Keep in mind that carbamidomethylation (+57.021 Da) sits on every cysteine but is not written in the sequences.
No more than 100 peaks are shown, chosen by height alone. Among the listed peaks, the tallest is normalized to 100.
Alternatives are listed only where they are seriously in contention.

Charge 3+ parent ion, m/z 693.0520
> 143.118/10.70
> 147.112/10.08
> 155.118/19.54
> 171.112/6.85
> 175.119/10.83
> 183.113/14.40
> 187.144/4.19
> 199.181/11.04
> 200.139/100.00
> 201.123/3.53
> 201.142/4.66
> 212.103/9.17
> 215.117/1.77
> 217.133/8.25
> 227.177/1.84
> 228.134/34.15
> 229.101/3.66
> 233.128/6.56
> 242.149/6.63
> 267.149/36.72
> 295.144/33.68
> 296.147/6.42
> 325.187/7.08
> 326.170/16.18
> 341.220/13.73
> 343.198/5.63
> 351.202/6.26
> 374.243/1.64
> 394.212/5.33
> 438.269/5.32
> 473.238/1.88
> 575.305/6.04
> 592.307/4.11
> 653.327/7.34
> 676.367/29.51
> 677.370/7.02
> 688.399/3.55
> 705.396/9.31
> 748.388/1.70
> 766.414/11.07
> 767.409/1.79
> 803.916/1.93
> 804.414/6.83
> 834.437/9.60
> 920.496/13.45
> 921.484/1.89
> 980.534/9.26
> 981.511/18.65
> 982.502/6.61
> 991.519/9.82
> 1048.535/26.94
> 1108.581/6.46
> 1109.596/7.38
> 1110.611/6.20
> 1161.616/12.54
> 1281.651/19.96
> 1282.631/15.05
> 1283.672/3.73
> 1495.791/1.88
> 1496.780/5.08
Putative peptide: NILLQTIGDKFELW[Dioxidation]NLK
Probability: 90%
Could also be: none in contention
Modified residues: dioxidation on W14 | Molecular formula: C96H153N23O28 | Precursor mass error: +4.2 ppm | Bond coverage: 11 of 16 | Neutral mass: 2076.134 Da | Residues whose order the peaks leave open: N1-I2, L4-Q5, T6-I7, G8-D9, N15-L16
Marked peaks: 147.112 -> y1, 200.139 -> a2, 201.142 -> a2 isotope, 228.134 -> b2, 325.187 -> internal LQT-H2O, 341.220 -> b3, 343.198 -> internal LQT, 374.243 -> y3, 592.307 -> y4, 705.396 -> y5, 748.388 -> y12 2+, 803.916 -> y13-NH3 2+, 834.437 -> y6, 981.511 -> y7, 1109.596 -> y8, 1281.651 -> y10, 1495.791 -> y12

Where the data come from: The sample analysed here came from Arabidopsis thaliana. Experimental condition: strain: Col-0; material: roots; treatment: naphthyl acetic acid; dose: 5 µM; time: 3 days after treatment (17 days growth); medium: 0.3x Murashige and Skoog, 1% sucrose, liquid; extract: anti-GFP co-immunoprecipitation of crosslinked microsomes. The digestion used trypsin. Note that the instrument was Q Exactive.